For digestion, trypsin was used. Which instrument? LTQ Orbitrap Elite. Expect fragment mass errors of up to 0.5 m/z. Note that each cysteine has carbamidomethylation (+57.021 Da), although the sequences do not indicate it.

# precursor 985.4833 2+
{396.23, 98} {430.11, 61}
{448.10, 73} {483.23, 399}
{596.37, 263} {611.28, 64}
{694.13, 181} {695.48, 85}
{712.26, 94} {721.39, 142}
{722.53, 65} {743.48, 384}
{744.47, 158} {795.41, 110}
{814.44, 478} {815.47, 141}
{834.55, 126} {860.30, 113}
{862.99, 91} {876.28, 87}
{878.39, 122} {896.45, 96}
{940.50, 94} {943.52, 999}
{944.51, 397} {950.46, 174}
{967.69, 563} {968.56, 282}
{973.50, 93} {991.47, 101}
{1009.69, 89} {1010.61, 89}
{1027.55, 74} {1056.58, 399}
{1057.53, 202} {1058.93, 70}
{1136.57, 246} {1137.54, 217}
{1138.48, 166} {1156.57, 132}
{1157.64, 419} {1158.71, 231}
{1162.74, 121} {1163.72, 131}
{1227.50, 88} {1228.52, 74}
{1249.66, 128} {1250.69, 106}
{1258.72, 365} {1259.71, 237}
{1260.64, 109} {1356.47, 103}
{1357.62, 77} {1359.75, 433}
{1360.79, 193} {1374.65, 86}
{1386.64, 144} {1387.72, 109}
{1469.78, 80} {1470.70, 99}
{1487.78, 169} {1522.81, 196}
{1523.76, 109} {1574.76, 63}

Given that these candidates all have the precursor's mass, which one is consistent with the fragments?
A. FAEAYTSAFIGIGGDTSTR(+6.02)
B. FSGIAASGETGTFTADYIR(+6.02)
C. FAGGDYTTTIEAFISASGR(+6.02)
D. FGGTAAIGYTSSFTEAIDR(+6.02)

FAGGDYTTTIEAFISASGR(+6.02), option C.

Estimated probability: 99%
Explained peaks: 396.23 [y4], 430.11 [b5-H2O], 448.10 [b5], 483.23 [y5], 596.37 [y6], 611.28 [b6], 712.26 [b7], 743.48 [y7], 744.47 [y7 iso1], 795.41 [b8-H2O], 814.44 [y8], 815.47 [y8 iso1], 896.45 [b9-H2O], 943.52 [y9], 944.51 [y9 iso1], 1027.55 [b10], 1056.58 [y10], 1057.53 [y10 iso1], 1156.57 [b11], 1157.64 [y11], 1158.71 [y11 iso1], 1227.50 [b12], 1228.52 [b12 iso1], 1258.72 [y12], 1259.71 [y12 iso1], 1359.75 [y13], 1360.79 [y13 iso1], 1374.65 [b13], 1469.78 [b14-H2O], 1487.78 [b14], 1522.81 [y14], 1523.76 [y14 iso1], 1574.76 [b15]